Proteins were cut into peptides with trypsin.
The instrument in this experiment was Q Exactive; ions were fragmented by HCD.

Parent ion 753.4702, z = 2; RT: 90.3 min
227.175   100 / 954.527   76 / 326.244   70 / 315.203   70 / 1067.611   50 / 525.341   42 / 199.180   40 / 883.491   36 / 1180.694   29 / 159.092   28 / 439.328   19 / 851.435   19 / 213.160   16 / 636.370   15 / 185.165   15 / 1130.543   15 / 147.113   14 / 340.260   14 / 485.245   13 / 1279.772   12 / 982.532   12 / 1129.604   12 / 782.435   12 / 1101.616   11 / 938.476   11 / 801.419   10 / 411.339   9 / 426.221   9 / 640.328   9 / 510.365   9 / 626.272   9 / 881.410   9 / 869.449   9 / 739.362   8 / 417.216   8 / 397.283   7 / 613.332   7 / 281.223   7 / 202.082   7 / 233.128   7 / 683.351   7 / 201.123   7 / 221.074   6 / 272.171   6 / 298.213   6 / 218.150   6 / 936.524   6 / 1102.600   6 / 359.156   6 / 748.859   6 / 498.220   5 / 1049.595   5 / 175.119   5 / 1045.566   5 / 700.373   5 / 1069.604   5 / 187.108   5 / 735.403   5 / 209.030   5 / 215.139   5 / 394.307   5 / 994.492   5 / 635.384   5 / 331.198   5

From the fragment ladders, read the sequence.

Precursor m/z 753.4702, charge 2+, neutral mass 1504.926 Da.

Beginning at water plus a proton (19.018), read the y ions from the C-terminus:
y1 147.113: +128.095 = K
y2 218.150: +71.037 = A
y3 315.203: +97.053 = P
y5 525.341: +210.138 = possibly L/I + P (order not shown)
y7 782.435: +257.094 = possibly E + Q (order not shown)
y8 883.491: +101.056 = T
y9 954.527: +71.036 = A
y10 1067.611: +113.084 = L/I
y11 1180.694: +113.083 = L/I
y12 1279.772: +99.078 = V
Whole peptide (MH+) minus the last y ion: 226.16 = maybe L/I + L/I

b series from the N-terminal end, starting value H+ (1.007):
b2 227.175: +226.168 = maybe L/I + L/I
b3 326.244: +99.069 = V
b4 439.328: +113.084 = L/I

From these steps alone: {226.168}VLLAT{257.094}{210.138}PAK. L = Leu or Ile.

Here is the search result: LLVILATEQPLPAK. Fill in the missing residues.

Gap 226.168 -> LL (226.168)
Gap 257.094 -> EQ (257.101)
Gap 210.138 -> PL (210.137)
The peptide's calculated mass is 1504.923 Da.

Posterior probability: 99%
Fragment assignments: y1 at 147.113, int. LV-CO at 185.165, a2 at 199.180, y2-NH3 at 201.123, int. LV at 213.160, y2 at 218.150, b2 at 227.175, int. ILA at 298.213, y3 at 315.203, b3 at 326.244, int. TEQ at 359.156, int. VILA at 397.283, b4 at 439.328, y5 at 525.341, y6-NH3 at 636.370, y7 at 782.435, y8 at 883.491, y9-H2O at 936.524, y9 at 954.527, y10-H2O at 1049.595, y10 at 1067.611, y11 at 1180.694, y12 at 1279.772